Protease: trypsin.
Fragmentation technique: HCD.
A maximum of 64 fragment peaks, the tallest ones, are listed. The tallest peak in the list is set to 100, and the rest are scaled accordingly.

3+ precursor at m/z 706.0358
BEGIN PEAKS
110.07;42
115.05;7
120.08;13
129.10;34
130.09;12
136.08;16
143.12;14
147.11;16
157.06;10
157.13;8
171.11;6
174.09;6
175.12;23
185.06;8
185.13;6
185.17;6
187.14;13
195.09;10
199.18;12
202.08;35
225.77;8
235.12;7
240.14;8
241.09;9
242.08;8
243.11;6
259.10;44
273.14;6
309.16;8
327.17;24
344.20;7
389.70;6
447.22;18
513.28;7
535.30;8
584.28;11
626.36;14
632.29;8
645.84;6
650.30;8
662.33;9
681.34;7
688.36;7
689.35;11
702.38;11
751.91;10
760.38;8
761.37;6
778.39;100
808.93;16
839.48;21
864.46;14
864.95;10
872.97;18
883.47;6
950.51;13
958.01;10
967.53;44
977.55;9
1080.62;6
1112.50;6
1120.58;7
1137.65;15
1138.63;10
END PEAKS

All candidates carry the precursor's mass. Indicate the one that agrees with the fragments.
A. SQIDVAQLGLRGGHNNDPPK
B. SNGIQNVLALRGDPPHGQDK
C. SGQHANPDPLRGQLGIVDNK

The answer is B.

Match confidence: 99%
Assigned peaks: [(110.07, "imm H"), (129.10, "y1-H2O"), (130.09, "y1-NH3"), (143.12, "internal GI-CO"), (147.11, "y1"), (157.13, "internal LA-CO"), (171.11, "internal GI"), (174.09, "a2"), (185.06, "b2-NH3"), (185.13, "internal LA"), (195.09, "internal HG"), (202.08, "b2"), (235.12, "internal PH"), (241.09, "b3-H2O"), (242.08, "b3-NH3"), (243.11, "internal QN"), (259.10, "b3"), (389.70, "y7²⁺"), (447.22, "y4"), (584.28, "y5"), (645.84, "y12²⁺"), (681.34, "y6"), (702.38, "y13²⁺"), (751.91, "y14²⁺"), (760.38, "y7-H2O"), (761.37, "y7-NH3"), (778.39, "y7"), (808.93, "y15²⁺"), (864.46, "y16-NH3²⁺"), (872.97, "y16²⁺"), (958.01, "y18²⁺")]